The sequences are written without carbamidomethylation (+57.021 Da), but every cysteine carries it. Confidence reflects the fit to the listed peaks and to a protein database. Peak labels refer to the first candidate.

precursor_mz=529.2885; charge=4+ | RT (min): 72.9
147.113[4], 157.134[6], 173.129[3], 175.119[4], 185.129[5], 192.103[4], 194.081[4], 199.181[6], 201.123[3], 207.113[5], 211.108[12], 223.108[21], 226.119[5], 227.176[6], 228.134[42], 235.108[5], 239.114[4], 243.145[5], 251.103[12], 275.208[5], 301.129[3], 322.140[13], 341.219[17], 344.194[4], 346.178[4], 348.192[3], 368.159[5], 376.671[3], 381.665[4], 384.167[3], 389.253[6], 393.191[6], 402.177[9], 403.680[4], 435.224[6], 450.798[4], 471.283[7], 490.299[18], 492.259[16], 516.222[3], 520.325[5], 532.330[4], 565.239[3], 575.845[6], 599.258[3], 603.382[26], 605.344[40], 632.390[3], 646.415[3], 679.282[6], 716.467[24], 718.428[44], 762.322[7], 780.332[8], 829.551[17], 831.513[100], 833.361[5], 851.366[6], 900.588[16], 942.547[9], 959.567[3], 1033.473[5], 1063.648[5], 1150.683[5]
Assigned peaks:
* 175.119 = y1 +R
* 228.134 = b2 +NL
* 341.219 = b3 +L
* 211.108 = b2-NH3
Top candidate: NLLNAGFKEGFDHINLRR (prob. 0.60)
Measured neutral mass: 2113.125 Da
Likely interfering peptide: VQLILVMSR, charge 2, m/z 529.82; its peaks: y3 393.191, y4 492.259, y5 605.344, y6 718.428, y7 831.513, y8 959.567

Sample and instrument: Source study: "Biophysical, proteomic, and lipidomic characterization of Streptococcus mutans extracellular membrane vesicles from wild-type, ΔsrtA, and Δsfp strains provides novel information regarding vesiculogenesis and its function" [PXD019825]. Derived from Streptococcus mutans serotype C. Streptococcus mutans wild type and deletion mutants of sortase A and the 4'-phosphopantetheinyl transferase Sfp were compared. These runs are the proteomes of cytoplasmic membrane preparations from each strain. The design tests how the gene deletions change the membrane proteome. Experimental condition: material: cytoplasmic membrane; medium: Terleckyj defined medium; genotype: srtA deletion. Protein digestion was performed with trypsin. Instrument used: Q Exactive HF.